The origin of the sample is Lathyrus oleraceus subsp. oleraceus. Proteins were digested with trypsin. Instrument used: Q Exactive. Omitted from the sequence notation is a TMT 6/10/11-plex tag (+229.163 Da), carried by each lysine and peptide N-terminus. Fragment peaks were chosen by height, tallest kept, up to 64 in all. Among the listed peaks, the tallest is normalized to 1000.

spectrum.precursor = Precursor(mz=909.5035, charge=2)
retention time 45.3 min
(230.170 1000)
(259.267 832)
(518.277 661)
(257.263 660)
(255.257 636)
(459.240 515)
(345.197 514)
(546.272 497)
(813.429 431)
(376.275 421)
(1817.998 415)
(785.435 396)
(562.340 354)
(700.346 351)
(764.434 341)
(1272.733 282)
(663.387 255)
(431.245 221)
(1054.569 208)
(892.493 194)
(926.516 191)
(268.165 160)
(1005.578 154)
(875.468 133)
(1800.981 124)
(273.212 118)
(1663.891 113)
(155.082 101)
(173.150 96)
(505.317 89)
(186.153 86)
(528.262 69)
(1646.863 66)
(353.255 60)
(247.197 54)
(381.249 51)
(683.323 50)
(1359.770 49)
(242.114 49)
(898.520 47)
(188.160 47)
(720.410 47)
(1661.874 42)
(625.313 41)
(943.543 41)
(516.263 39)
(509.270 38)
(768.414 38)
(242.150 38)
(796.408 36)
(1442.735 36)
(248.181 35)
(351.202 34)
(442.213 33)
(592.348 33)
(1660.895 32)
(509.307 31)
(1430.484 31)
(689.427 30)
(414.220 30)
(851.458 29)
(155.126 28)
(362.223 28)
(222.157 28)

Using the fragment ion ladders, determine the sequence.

A neutral mass of 1816.992 Da follows from the precursor at m/z 909.5035 with charge 2+.

Stepping through the y ions from the C-terminus, beginning from water plus a proton (19.018):
y1 376.275: +357.257 = K(+229.16)
y2 505.317: +129.042 = E
y3 562.340: +57.023 = G
y4 663.387: +101.047 = T
y5 764.434: +101.047 = T
y6 892.493: +128.059 = Q
y7 1005.578: +113.085 = L/I
y ion 1272.733: +267.155 = a gap (residues unknown)
y ion 1359.770: +87.037 = S
Delta mass, final y ion to intact peptide (MH+): 458.23 = a mass that would fit D + N, after taking off the terminal +229.16

b ions: N-terminus first, starting mass one proton (1.007):
b1 345.197: +344.190 = D with the terminal +229.16
b2 459.240: +114.043 = N
b3 546.272: +87.032 = S
b5 700.346: +154.074 = a mass that would fit G + P
b6 813.429: +113.083 = L/I
b7 926.516: +113.087 = L/I
b8 1054.569: +128.053 = Q
b ion 1442.735: +388.166 = a gap (residues unknown)
From the final b ion to the whole peptide (MH+ minus water): 357.25 = K(+229.16)

These singly charged ions give only part of the sequence: DNS<gap 154.074>LLQTTGEK. I and L are not distinguished.

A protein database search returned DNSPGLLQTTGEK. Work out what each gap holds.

154.074 = PG (calculated 154.074)
Peptide mass: 1816.994 Da (calculated).

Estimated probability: 99%
Fragment ions: 376.275 = y1 | 505.317 = y2 | 562.340 = y3 | 663.387 = y4 | 764.434 = y5 | 892.493 = y6 | 1005.578 = y7 | 1272.733 = y10 | 1359.770 = y11 | 345.197 = b1 | 459.240 = b2 | 546.272 = b3 | 700.346 = b5 | 813.429 = b6 | 926.516 = b7 | 1054.569 = b8 | 1442.735 = b12 | 875.468 = y6-17 | 442.213 = b2-17 | 528.262 = b3-18 | 625.313 = b4-18 | 683.323 = b5-17 | 796.408 = b6-17 | 431.245 = a2 | 518.277 = a3 | 785.435 = a6 | 898.520 = a7 | 1817.998 = prec | 155.082 = int(PG) | 242.114 = int(SPG) | 242.150 = int(LQ) | 268.165 = int(PGL) | 381.249 = int(PGLL) | 509.307 = int(PGLLQ) | 230.170 = tag ion